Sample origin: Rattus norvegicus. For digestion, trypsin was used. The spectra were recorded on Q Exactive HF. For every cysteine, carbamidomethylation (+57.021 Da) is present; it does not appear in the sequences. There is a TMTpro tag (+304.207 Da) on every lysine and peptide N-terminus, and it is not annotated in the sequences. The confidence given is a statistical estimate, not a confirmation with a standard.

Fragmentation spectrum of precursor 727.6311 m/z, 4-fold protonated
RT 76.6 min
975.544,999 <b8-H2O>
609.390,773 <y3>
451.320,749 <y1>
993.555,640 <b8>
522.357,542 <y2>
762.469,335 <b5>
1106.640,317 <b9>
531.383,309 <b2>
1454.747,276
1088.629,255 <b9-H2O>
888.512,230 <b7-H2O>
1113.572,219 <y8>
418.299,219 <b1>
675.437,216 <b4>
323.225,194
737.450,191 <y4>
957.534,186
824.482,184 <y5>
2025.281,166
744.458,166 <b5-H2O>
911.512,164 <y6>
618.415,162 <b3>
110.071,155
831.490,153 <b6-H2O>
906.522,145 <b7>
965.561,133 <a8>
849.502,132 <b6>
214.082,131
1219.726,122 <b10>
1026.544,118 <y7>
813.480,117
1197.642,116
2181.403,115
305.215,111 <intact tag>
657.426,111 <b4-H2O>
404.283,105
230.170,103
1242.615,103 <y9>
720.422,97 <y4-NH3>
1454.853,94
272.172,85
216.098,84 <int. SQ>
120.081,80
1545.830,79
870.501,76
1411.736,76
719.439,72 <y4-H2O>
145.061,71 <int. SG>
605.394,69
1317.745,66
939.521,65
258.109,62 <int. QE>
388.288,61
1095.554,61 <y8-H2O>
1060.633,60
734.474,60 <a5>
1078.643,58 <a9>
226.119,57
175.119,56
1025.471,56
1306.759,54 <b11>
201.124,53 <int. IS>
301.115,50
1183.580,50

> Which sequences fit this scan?
IISGSSGSLLSSGSQESDSSQSAK
Estimated confidence: 99%
Competing matches: none

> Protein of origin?
FERM domain containing 4A (Frmd4a, A0A8I6AR03), residues 394 to 417 (other genes whose proteins hold it: 1).

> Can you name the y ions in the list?
y1, y2, y3, y4, y5, y6, y7, y8 and y9.